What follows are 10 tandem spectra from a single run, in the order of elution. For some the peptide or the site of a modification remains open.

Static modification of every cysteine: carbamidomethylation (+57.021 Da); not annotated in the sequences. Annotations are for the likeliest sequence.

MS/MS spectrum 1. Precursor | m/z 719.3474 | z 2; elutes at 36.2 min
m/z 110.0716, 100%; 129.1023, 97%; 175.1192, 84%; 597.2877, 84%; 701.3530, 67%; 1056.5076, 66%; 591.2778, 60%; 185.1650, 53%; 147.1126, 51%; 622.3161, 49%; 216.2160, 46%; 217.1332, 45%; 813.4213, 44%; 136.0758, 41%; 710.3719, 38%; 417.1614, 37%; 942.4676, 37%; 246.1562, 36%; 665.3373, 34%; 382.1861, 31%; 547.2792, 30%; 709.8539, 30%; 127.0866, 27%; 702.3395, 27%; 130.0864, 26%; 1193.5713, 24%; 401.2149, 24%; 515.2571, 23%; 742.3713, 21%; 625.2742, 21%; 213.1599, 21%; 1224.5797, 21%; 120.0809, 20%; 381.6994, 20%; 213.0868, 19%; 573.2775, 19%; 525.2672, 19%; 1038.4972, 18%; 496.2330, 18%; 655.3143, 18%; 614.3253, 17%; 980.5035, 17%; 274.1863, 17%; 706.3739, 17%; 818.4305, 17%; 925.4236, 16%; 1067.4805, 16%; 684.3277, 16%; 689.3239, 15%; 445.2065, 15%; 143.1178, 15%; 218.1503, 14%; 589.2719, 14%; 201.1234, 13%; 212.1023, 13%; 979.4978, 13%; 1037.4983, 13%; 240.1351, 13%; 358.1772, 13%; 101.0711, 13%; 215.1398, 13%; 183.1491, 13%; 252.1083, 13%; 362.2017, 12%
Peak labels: y1 (175.1192), y3 (401.2149), y4 (515.2571), y5 (614.3253), y7 (813.4213), y8 (942.4676), y9 (1056.5076), y10 (1193.5713), y10 2+ (597.2877), b3 (382.1861), b4 (496.2330), b5 (625.2742), y9-H2O (1038.4972), a2 (217.1332), imm. Q (101.0711), imm. H (110.0716), imm. F (120.0809)
Best hit: [Delta:H(2)C(2)]-AFHNEAQVNPER, probability 80%; else something else, probability 20%

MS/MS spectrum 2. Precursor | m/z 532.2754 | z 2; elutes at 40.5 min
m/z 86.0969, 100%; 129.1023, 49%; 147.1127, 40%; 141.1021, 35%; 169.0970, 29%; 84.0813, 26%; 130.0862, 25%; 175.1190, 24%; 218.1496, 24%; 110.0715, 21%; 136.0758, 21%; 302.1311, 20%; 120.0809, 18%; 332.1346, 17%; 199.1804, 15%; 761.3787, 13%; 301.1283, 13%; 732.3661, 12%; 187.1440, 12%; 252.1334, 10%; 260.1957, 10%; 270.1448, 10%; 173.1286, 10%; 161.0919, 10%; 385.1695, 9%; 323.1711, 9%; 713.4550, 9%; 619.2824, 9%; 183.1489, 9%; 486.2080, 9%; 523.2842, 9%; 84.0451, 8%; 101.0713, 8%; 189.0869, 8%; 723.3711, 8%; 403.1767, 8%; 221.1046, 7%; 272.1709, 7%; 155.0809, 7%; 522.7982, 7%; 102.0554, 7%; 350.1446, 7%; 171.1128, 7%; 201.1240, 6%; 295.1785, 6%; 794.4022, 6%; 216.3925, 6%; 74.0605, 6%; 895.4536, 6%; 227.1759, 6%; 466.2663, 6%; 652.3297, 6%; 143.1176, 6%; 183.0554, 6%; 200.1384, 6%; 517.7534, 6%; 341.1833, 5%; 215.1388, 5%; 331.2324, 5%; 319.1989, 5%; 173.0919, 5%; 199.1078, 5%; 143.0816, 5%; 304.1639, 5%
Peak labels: y1 (147.1127), y2 (218.1496), y3 (319.1989), y4 (466.2663), y6 (652.3297), y7 (723.3711), y8 (794.4022), y9 (895.4536), b2 (169.0970), b3 (270.1448), b4 (341.1833), y1-H2O (129.1023), y1-NH3 (130.0862), y2-H2O (200.1384), y2-NH3 (201.1240), b3-H2O (252.1334), b4-H2O (323.1711), a2 (141.1021), imm. T (74.0605), imm. K-NH3 (84.0813), imm. F (120.0809)
Best hit: [Delta:H(2)C(2)]-AATAAADFTAK, probability 85%; else something else, probability 15%

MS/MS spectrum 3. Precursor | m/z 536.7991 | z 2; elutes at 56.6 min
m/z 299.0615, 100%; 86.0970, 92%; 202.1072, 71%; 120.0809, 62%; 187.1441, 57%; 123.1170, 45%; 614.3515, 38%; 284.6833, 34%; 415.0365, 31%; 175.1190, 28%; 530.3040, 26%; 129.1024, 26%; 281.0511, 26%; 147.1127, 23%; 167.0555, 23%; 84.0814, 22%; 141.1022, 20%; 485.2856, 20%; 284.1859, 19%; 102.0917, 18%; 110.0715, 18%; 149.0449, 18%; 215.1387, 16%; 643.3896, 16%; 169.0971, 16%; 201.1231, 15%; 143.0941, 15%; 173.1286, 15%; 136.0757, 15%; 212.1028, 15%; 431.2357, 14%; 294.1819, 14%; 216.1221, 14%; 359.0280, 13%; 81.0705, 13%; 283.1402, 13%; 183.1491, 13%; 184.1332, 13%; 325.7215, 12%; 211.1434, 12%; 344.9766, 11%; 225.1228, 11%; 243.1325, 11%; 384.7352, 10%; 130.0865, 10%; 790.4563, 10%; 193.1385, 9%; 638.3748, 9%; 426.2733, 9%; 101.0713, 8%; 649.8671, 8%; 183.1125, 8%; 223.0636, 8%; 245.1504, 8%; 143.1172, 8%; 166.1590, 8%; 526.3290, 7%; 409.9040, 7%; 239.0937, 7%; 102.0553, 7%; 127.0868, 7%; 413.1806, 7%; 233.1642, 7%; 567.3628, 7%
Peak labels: y1 (175.1190), y4 (431.2357), y5 (530.3040), y6 (643.3896), y7 (790.4563), b2 (212.1028), b3 (283.1402), b4-NH3 (413.1806), a1 (127.0868), imm. L/I (86.0970), imm. Q (101.0713), imm. F (120.0809)
Best hit: [Delta:H(2)C(2)]-QGAFLVNAAR, probability 70%; else something else, probability 30%

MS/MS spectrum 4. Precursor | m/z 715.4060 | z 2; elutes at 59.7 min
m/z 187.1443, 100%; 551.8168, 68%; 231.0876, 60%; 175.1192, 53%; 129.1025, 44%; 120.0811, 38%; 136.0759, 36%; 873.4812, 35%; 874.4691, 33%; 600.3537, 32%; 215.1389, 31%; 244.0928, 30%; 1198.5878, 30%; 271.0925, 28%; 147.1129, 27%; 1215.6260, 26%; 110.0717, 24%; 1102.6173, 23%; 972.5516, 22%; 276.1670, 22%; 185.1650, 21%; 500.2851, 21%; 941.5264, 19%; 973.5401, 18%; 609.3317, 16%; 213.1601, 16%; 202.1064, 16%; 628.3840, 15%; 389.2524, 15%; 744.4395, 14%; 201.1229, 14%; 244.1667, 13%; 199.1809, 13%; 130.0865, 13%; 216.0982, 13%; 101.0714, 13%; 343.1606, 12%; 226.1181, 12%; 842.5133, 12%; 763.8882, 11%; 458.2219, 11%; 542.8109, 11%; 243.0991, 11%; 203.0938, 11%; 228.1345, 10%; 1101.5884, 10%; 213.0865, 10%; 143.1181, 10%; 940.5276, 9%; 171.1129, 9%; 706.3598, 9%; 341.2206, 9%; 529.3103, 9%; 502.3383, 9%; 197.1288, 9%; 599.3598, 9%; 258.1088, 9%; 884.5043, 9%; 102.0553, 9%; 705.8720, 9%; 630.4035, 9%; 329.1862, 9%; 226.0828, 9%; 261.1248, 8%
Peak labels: y1 (175.1192), y4 (500.2851), y5 (628.3840), y7 (842.5133), y9 (1102.6173), y9 2+ (551.8168), y10 2+ (609.3317), b2 (213.1601), y8-NH3 (972.5516), y9-H2O 2+ (542.8109), a2 (185.1650), imm. F (120.0811)
Best hit: VLDP[Oxidation]FTIKPLDR, probability 75%; else something else, probability 25%

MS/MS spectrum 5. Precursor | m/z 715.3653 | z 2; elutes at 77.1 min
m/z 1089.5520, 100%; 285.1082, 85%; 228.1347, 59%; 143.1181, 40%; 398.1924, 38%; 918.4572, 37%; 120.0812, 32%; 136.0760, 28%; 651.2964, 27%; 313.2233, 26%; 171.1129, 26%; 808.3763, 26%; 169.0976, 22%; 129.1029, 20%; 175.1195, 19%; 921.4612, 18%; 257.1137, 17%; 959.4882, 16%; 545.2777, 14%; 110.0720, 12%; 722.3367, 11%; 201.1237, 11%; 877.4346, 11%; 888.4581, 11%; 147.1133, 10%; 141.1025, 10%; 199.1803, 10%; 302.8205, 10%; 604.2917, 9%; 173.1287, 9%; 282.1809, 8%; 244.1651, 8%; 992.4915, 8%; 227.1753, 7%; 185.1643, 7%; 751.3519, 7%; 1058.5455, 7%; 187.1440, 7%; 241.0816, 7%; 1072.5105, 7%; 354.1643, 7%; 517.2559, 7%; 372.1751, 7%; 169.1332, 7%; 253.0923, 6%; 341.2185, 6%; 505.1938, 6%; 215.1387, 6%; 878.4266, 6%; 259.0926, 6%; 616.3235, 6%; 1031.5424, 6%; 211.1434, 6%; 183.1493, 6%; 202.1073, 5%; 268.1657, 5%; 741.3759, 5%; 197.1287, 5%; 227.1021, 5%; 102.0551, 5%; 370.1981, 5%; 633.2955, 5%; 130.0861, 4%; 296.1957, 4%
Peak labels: y1 (175.1195), y6 (741.3759), y7 (888.4581), y8 (959.4882), y9 (1058.5455), b2 (259.0926), b3 (372.1751), b2-H2O (241.0816), b3-H2O (354.1643), imm. E (102.0551), imm. H (110.0720), imm. F (120.0812)
Best hit: [Acetyl]-ESLVAFAMQHVR, probability 25%; else something else, probability 75%

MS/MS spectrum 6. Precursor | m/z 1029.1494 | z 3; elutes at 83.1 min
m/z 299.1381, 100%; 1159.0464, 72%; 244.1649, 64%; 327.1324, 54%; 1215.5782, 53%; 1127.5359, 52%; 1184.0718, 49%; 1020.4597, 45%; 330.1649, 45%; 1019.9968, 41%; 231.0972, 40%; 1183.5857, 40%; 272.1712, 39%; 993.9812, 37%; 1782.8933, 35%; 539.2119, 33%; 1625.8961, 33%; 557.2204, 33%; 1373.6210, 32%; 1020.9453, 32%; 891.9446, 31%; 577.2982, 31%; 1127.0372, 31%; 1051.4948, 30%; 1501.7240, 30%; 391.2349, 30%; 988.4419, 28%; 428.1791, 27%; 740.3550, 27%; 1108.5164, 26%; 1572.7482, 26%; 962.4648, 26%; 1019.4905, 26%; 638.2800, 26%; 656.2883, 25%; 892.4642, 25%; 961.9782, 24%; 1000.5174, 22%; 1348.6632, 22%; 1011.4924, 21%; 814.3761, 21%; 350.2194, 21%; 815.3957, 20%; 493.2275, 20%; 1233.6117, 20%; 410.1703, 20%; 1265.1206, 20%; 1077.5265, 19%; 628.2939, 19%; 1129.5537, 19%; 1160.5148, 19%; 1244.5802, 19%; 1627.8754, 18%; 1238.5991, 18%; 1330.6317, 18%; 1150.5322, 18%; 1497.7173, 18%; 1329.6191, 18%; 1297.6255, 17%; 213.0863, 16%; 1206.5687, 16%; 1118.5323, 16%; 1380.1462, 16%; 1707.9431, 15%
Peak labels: y2 (244.1649), y3 (391.2349), y5 (577.2982), y6 (740.3550), y8 (1000.5174), y9 (1129.5537), y10 (1244.5802), y11 (1373.6210), y12 (1501.7240), y13 (1572.7482), y15 (1782.8933), y15 2+ (891.9446), y17 2+ (993.9812), y18 2+ (1051.4948), y19 2+ (1108.5164), y20 2+ (1159.0464), y21 2+ (1215.5782), y22 2+ (1265.1206), y23 2+ (1329.6191), y24 2+ (1380.1462), b2 (327.1324), b3 (428.1791), b4 (557.2204), b5 (656.2883), y17-CH4SO 2+ (961.9782), y18-CH4SO 2+ (1019.4905), y20-CH4SO 2+ (1127.0372), y20-NH3 2+ (1150.5322), y21-CH4SO 2+ (1183.5857), y21-H2O 2+ (1206.5687), y23-CH4SO 2+ (1297.6255), b3-H2O (410.1703), b4-H2O (539.2119), b5-H2O (638.2800), a2 (299.1381), a5 (628.2939), int(TE-H2O) (213.0863), int(TE) (231.0972), int(TEV) (330.1649), int(YTEV) (493.2275), y18-CH4SO 2+ 13C (1019.9968), y20-CH4SO 2+ 13C (1127.5359)
Best hit: YYTEVITNN[Deamidated]GM[Oxidation]PLAKEDEFLYGEFPK, probability 98%

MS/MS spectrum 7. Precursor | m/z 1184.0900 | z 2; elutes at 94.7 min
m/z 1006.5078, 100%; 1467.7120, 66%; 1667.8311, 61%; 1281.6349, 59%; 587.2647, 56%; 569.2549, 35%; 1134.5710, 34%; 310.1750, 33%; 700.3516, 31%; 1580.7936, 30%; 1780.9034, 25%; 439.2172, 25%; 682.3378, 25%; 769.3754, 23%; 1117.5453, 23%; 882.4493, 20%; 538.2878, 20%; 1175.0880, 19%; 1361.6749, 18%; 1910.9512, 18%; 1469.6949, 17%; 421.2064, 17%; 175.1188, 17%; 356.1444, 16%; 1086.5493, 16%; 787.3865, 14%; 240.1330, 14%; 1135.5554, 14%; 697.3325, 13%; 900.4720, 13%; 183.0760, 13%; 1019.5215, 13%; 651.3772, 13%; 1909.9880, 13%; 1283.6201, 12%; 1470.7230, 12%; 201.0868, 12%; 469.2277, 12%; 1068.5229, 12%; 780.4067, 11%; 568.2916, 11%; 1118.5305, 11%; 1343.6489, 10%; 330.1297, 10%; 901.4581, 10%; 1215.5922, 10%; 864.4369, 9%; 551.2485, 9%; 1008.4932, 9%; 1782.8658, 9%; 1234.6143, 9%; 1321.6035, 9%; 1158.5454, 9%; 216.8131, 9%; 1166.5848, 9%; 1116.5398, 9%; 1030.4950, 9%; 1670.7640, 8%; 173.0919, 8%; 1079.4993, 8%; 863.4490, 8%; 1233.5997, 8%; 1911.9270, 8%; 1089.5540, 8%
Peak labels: y2 (310.1750), y3 (439.2172), y4 (538.2878), y5 (651.3772), y6 (780.4067), y8 (1006.5078), y9 (1134.5710), y10 (1281.6349), y11 (1467.7120), y12 (1580.7936), y13 (1667.8311), y14 (1780.9034), y15 (1909.9880), y16 2+ (1019.5215), b2 (201.0868), b3 (330.1297), b5 (587.2647), b6 (700.3516), b7 (787.3865), b8 (900.4720), b9 (1086.5493), b10 (1233.5997), b11 (1361.6749), y3-H2O (421.2064), y9-H2O (1116.5398), y9-NH3 (1117.5453), b2-H2O (183.0760), b5-H2O (569.2549), b6-H2O (682.3378), b7-H2O (769.3754), b8-H2O (882.4493), b9-H2O (1068.5229), b10-H2O (1215.5922), b11-H2O (1343.6489), b16-H2O (1910.9512), b16-NH3 (1911.9270), a2 (173.0919), precursor-H2O 2+ (1175.0880), int(PEE) (356.1444), int(PEEL) (469.2277)
Best hit: [Acetyl]-SAEKEISLWFQPEELVEYK, probability 90%

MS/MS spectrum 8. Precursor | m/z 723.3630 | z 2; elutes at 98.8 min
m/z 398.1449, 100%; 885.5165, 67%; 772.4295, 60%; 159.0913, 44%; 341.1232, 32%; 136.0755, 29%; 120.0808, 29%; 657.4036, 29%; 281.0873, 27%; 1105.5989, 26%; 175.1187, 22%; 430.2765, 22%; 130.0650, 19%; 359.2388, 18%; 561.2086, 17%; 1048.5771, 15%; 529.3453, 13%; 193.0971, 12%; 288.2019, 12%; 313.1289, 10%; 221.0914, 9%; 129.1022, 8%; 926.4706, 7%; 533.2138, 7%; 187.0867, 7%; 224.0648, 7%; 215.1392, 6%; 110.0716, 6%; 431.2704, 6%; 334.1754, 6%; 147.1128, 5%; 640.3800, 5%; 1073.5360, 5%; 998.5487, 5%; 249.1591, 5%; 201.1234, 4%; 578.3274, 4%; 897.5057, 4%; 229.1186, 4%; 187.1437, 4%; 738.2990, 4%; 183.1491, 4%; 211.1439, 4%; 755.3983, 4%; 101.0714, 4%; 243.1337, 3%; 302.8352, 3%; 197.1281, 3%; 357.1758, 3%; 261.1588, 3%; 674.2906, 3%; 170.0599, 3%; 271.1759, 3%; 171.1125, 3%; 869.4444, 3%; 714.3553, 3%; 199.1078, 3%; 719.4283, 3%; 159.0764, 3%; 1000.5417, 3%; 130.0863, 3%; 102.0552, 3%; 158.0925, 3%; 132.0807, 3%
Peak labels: y1 (175.1187), y2 (288.2019), y3 (359.2388), y4 (430.2765), y5 (529.3453), y6 (657.4036), y7 (772.4295), y8 (885.5165), y9 (1048.5771), y10 (1105.5989), b3 (341.1232), b4 (398.1449), b5 (561.2086), b6 (674.2906), y1-NH3 (158.0925), y2-NH3 (271.1759), y6-NH3 (640.3800), y7-NH3 (755.3983), a3 (313.1289), a5 (533.2138), precursor-H2O 2+ (714.3553), int(VA) (171.1125), int(GY-CO) (193.0971), int(LD-CO) (201.1234), int(GY) (221.0914), int(LD) (229.1186), int(GYL) (334.1754), int(LDQ) (357.1758), imm. Q (101.0714), imm. Y (136.0755), imm. W (159.0913)
Best hit: GN[Ammonia-loss]WGYLDQVAALR, probability 70%; else something else, probability 30%

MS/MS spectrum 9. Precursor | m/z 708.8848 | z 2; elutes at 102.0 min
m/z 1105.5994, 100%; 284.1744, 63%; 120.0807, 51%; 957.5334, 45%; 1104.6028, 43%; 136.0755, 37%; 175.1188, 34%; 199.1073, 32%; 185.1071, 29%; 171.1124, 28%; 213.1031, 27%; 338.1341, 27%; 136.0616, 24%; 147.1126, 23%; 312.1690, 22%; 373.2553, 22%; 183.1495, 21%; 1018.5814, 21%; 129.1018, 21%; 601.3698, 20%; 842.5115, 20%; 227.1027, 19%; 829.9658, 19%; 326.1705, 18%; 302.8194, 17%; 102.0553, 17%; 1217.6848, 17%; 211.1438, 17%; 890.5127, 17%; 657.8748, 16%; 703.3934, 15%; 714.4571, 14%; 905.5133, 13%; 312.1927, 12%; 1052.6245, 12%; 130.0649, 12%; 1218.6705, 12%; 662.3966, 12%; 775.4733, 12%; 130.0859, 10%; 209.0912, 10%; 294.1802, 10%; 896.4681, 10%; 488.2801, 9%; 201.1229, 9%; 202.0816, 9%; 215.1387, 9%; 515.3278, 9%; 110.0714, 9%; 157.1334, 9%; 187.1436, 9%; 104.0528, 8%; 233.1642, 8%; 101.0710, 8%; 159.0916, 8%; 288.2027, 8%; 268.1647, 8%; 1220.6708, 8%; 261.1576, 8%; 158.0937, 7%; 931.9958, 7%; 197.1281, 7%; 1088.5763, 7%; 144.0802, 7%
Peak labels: y1 (175.1188), y4 (515.3278), y5 (662.3966), y6 (775.4733), y7 (890.5127), y8 (1018.5814), y9 (1105.5994), b2 (312.1690), y1-NH3 (158.0937), y9-NH3 (1088.5763), a2 (284.1744), imm. Q (101.0710), imm. F (120.0807), imm. W (159.0916)
Best hit: [Delta:H(2)C(2)]-VWSQDLFLQVR, probability 75%; else something else, probability 25%

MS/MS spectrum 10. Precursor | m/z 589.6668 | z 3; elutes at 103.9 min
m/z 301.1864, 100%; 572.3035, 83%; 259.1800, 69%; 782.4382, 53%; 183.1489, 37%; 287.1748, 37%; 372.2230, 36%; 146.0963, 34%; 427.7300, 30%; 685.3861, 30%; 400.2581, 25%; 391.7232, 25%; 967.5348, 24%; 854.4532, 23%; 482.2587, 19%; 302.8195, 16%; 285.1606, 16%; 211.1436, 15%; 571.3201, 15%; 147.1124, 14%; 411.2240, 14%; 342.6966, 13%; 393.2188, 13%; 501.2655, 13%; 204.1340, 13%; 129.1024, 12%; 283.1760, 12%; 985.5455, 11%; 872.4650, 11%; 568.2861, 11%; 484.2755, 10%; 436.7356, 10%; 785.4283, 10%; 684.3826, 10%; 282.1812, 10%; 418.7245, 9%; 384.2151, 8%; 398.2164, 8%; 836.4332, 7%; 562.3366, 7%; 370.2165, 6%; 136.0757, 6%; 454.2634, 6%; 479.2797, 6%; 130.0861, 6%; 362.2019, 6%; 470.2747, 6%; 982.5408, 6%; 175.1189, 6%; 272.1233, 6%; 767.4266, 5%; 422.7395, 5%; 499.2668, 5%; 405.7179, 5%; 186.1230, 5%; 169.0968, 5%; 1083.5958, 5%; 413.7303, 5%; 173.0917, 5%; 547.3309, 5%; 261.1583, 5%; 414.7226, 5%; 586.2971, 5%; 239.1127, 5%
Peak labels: y1 (147.1124), y2 (204.1340), y3 (301.1864), y4 (372.2230), y5 (501.2655), y6 (572.3035), y7 (685.3861), y8 (782.4382), y8 2+ (391.7232), y11 (1083.5958), b2 (287.1748), b3 (400.2581), b4 (547.3309), b5 (684.3826), b5 2+ (342.6966), b6 (785.4283), b6 2+ (393.2188), b7 (872.4650), b7 2+ (436.7356), b8 (985.5455), y1-H2O (129.1024), y1-NH3 (130.0861), y2-H2O (186.1230), y3-H2O (283.1760), b6-H2O (767.4266), b6-H2O 2+ (384.2151), b7-H2O (854.4532), b7-H2O 2+ (427.7300), b8-H2O (967.5348), b8-H2O 2+ (484.2755), a2 (259.1800), int(AP) (169.0968), int(LP-CO) (183.1489), int(LP) (211.1436), int(HT) (239.1127), int(FL) (261.1583), int(AEA) (272.1233), int(PIA) (282.1812), int(LFH) (398.2164), int(PIAE) (411.2240), int(PIAEA) (482.2587), int(LFHT) (499.2668)
Best hit: [Delta:H(2)C(2)]-LFLFHTSLPIAEAPGK, probability 85%; else something else, probability 15%

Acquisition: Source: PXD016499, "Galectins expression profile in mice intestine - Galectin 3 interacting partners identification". The analysed material came from Mus musculus. Jejunum enterocyte lysates (Triton X-100/NP40); lactose-agarose pull-down with on-bead trypsin/LysC digestion, or Gal3-His Ni-NTA pull-down, SDS-PAGE band, in-gel digestion, StageTip desalting; nanoLC-MS/MS on Q Exactive HF-X or Orbitrap Fusion. Conditions of this sample: strain: C57BL/6; material: jejunum enterocytes. The protein sample was treated with trypsin for digestion. Peptides were fragmented with HCD.